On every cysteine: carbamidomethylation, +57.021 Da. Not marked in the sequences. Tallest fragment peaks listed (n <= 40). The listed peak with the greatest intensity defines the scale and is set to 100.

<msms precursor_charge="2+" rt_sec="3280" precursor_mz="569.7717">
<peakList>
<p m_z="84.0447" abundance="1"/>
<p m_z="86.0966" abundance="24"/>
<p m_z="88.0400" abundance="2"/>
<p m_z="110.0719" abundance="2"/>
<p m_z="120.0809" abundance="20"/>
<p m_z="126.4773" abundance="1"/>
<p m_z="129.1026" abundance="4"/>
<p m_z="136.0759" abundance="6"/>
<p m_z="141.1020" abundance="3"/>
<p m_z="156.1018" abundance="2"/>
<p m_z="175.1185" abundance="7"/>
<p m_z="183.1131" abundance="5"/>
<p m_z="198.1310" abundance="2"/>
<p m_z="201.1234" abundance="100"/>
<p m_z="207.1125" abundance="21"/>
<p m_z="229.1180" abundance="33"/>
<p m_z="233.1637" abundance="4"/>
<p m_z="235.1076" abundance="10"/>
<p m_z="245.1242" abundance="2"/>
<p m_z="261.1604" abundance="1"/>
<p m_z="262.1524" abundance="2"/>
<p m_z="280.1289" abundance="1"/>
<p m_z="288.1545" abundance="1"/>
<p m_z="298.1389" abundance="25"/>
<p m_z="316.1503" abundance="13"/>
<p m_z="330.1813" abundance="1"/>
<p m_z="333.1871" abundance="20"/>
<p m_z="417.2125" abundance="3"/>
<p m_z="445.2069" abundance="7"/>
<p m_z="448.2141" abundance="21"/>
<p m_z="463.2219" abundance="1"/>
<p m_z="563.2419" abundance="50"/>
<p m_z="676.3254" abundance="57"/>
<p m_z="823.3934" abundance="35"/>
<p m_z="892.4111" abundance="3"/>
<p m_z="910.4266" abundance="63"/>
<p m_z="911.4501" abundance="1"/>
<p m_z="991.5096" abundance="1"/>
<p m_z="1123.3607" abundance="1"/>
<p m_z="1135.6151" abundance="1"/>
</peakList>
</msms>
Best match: DLSFIDDASR
P(correct): 0.99
Mods: none
Calculated monoisotopic mass: 1137.5302 Da
Organism: Sordaria macrospora
Assigned peaks:
m/z 175.12: y(1)
m/z 262.15: y(2)
m/z 333.19: y(3)
m/z 448.21: y(4)
m/z 563.24: y(5)
m/z 676.33: y(6)
m/z 823.39: y(7)
m/z 910.43: y(8)
m/z 229.12: b(2)
m/z 316.15: b(3)
m/z 463.22: b(4)
m/z 245.12: y(2)-NH3
m/z 892.41: y(8)-H2O
m/z 298.14: b(3)-H2O
m/z 445.21: b(4)-H2O
m/z 88.04: a(1)
m/z 201.12: a(2)
m/z 288.15: a(3)
m/z 207.11: SF-CO internal
m/z 233.16: FI-CO internal
m/z 235.11: SF internal
m/z 261.16: FI internal
m/z 86.10: immonium L/I
m/z 120.08: immonium F

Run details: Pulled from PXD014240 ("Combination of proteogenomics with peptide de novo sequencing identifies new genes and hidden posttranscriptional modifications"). The sample analysed here came from Sordaria macrospora. The sample: strain: R19027 (wild type); genotype: wild type; genome: PRJNA391581; material: mycelium; time: 7 days; medium: BMM liquid medium; method: trypsin digestion, pH 8. Protein cleavage by trypsin.